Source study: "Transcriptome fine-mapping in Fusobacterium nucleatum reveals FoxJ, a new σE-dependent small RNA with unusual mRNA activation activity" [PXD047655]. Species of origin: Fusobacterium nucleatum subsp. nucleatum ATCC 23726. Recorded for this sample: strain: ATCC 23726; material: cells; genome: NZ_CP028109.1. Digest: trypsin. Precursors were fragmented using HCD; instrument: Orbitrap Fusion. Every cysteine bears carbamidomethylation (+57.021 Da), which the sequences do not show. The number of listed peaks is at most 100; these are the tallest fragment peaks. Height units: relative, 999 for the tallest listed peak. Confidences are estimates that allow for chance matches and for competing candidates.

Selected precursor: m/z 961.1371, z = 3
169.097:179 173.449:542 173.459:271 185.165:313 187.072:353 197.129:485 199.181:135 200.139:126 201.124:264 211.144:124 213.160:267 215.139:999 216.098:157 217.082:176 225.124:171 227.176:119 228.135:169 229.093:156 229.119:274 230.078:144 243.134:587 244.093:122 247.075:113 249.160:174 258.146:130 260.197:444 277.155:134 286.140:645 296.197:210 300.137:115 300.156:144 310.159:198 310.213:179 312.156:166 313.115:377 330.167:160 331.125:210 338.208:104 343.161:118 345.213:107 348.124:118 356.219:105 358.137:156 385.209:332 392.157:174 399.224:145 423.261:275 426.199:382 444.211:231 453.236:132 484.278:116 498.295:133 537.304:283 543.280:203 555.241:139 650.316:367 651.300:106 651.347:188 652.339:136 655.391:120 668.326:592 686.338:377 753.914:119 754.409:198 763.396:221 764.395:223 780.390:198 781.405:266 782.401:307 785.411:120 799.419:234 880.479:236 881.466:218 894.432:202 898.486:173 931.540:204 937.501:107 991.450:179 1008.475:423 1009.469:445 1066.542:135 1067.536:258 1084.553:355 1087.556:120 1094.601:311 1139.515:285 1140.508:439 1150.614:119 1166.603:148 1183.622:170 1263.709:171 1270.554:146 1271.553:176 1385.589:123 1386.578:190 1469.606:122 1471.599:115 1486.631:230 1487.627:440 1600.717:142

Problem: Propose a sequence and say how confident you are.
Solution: ELIDNTIVGEVVITDMMNNENNYLK
Assignment confidence: 0.99
Other contenders: none

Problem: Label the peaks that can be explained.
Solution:
a(2): 215.14
b(2)-H2O: 225.12
b(2): 243.13
y(2): 260.20
int VGE: 286.14
int ITD-H2O: 312.16
int DNT-H2O: 313.12
int ITD: 330.17
int DNT: 331.13
b(3)-H2O: 338.21
int IDN: 343.16
int TDM: 348.12
b(3): 356.22
int NNE: 358.14
int VGEV: 385.21
int NNY: 392.16
int IVGE: 399.22
y(3): 423.26
int IDNT: 444.21
b(4)-H2O: 453.24
y(4): 537.30
y(5): 651.35
b(6)-H2O: 668.33
b(6): 686.34
y(6): 780.39
b(7)-H2O: 781.41
b(7)-NH3: 782.40
b(7): 799.42
b(8)-H2O: 880.48
b(8)-NH3: 881.47
y(7): 894.43
b(8): 898.49
b(9)-H2O: 937.50
y(8)-NH3: 991.45
y(8): 1008.48
y(8) iso1: 1009.47
b(10)-H2O: 1066.54
b(10)-NH3: 1067.54
b(10): 1084.55
y(9): 1139.52
b(11)-NH3: 1166.60
b(11): 1183.62
y(10): 1270.55
y(10) iso1: 1271.55
y(11): 1385.59
y(12)-NH3: 1469.61
y(12): 1486.63